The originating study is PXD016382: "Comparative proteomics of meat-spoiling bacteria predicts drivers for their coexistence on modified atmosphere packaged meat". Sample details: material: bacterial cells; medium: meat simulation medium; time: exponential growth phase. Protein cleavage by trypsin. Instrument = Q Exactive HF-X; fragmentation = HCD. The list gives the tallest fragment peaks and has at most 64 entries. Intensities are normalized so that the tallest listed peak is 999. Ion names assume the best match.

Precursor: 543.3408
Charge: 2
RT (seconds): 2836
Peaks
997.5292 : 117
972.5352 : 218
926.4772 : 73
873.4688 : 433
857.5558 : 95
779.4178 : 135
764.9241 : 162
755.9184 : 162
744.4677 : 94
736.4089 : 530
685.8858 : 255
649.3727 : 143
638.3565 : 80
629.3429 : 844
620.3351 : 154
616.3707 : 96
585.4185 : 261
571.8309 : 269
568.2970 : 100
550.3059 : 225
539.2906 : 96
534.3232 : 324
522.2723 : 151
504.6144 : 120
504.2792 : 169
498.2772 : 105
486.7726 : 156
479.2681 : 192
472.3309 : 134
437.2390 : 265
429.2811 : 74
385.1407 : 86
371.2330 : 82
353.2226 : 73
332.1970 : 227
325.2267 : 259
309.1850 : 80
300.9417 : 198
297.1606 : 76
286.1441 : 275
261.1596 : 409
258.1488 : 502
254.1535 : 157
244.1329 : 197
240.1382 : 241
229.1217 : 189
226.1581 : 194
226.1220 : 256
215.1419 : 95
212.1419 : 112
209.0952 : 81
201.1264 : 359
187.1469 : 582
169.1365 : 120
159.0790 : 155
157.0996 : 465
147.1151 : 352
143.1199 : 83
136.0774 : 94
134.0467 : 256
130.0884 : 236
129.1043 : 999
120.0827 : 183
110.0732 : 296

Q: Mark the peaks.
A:
m/z 147.1151: y1 +K
m/z 261.1596: y2 +N
m/z 616.3707: y5 +LEL
m/z 744.4677: y6 +K
m/z 857.5558: y7 +L
m/z 429.2811: y7^2+
m/z 229.1217: b2 +DI
m/z 129.1043: y1-H2O
m/z 130.0884: y1-NH3
m/z 244.1329: y2-NH3
m/z 201.1264: a2
m/z 534.3232: parent-H2O^2+

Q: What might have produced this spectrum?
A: DILKLELNK 99%

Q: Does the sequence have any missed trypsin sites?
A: n = 1; after K4.

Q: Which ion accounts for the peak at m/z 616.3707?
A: The peak at m/z 616.3707 comes from y5, that is, the last 5 residues (LELNK), charge 1+.

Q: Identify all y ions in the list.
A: y1, y2, y5, y6 and y7.

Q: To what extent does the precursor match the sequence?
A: The calculated m/z equals 543.3319; accordingly, the error equals +16.4 ppm.